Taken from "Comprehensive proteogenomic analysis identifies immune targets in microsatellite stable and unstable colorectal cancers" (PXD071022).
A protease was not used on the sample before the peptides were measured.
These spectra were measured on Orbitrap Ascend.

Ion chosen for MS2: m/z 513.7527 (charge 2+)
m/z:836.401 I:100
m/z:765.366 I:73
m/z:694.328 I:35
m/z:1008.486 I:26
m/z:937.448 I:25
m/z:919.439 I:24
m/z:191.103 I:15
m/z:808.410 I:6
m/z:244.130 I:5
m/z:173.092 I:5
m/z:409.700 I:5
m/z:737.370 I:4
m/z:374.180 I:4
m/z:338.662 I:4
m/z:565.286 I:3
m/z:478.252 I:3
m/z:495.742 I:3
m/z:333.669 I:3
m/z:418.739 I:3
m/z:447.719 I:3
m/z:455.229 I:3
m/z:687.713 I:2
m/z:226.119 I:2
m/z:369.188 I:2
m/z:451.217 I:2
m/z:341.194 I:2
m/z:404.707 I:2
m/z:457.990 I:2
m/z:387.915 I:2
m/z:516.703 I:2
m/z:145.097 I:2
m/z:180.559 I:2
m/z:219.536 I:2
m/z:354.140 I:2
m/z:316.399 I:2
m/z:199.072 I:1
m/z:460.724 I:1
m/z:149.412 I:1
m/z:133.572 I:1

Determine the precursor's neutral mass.
(m/z − 1.00728) × 2 = 1025.491 Da.

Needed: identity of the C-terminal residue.
A (alanine).

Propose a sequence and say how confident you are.
SPRHSEAATA, probability 0.99

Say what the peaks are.
173.09 y2-H2O, 191.10 y2, 244.13 y3-H2O, 338.66 b6-H2O^2, 341.19 b3, 354.14 HSE internal, 374.18 b7-H2O^2, 409.70 b8-H2O^2, 478.25 b4, 565.29 b5, 694.33 b6, 737.37 a7, 765.37 b7, 808.41 a8, 836.40 b8, 919.44 b9-H2O, 937.45 b9